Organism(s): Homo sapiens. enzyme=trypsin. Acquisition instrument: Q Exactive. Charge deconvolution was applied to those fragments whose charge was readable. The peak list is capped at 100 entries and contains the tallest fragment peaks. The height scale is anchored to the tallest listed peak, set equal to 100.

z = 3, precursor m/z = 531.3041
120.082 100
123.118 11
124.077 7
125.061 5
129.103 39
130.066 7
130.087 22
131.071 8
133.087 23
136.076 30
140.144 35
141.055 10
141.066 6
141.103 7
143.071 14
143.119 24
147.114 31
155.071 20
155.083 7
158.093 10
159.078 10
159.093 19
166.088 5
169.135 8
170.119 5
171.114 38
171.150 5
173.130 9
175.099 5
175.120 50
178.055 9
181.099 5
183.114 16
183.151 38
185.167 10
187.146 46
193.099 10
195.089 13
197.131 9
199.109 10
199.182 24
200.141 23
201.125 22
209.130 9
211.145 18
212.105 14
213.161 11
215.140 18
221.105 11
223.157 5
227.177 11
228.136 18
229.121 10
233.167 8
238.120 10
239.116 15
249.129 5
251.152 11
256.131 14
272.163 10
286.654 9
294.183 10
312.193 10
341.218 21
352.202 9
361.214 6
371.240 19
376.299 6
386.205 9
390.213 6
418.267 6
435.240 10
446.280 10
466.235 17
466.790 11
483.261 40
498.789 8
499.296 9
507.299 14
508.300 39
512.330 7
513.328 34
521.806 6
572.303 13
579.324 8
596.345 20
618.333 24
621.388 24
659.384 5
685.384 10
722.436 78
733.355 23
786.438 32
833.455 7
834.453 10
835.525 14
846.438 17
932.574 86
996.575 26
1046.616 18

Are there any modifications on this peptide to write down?
Yes, the following: oxidation on M13.

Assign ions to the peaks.
| m/z | ion |
|---|---|
| 175.120 | y1+ +R |
| 435.240 | y3+ +IM(+15.99) |
| 572.303 | y4+ +H |
| 286.654 | y4++ |
| 685.384 | y5+ +L |
| 786.438 | y6+ +T |
| 996.575 | y8+ +PL |
| 498.789 | y8++ |
| 211.145 | b2+ +LP |
| 312.193 | b3+ +T |
| 596.345 | b6+ +GIN |
| 158.093 | y1-NH3+ |
| 371.240 | y3-CH4SO+ |
| 508.300 | y4-CH4SO+ |
| 621.388 | y5-CH4SO+ |
| 722.436 | y6-CH4SO+ |
| 835.525 | y7-CH4SO+ |
| 932.574 | y8-CH4SO+ |
| 466.790 | y8-CH4SO++ |
| 1046.616 | y9-CH4SO+ |
| 294.183 | b3-H2O+ |
| 579.324 | b6-NH3+ |
| 183.151 | a2+ |

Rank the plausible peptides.
#1 LPTGINPLTLHIM(+15.99)R | almost certain, 99%